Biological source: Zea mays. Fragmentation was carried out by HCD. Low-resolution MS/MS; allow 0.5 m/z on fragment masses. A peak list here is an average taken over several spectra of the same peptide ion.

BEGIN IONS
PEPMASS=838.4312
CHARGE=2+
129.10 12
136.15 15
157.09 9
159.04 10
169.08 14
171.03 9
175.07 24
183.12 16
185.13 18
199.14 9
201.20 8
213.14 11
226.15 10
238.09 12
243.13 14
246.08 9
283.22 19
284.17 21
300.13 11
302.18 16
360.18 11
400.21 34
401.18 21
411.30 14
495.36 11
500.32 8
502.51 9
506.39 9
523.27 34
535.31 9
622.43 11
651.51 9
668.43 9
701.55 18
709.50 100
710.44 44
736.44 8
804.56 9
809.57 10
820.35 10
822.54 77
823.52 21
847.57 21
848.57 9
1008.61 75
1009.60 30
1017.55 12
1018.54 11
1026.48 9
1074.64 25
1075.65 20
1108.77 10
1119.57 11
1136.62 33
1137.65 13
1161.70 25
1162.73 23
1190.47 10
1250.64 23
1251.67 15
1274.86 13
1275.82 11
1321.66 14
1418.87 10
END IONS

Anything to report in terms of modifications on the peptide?
Negative.

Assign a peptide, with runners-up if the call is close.
LGSPANQWISVYNAR
Estimated confidence: almost certain

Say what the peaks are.
ion	m/z
y1	175.07
y2	246.08
y3	360.18
y4	523.27
y5	622.43
y6	709.50
y7	822.54
y8	1008.61
y9	1136.62
y10	1250.64
y11	1321.66
y12	1418.87
b2	171.03
b7	668.43
y1-H2O	157.09
y9-NH3	1119.57
immonium Y	136.15
immonium W	159.04
y6 M+1	710.44
y7 M+1	823.52
y8 M+1	1009.60
y9 M+1	1137.65
y10 M+1	1251.67

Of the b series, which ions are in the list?
b2 and b7.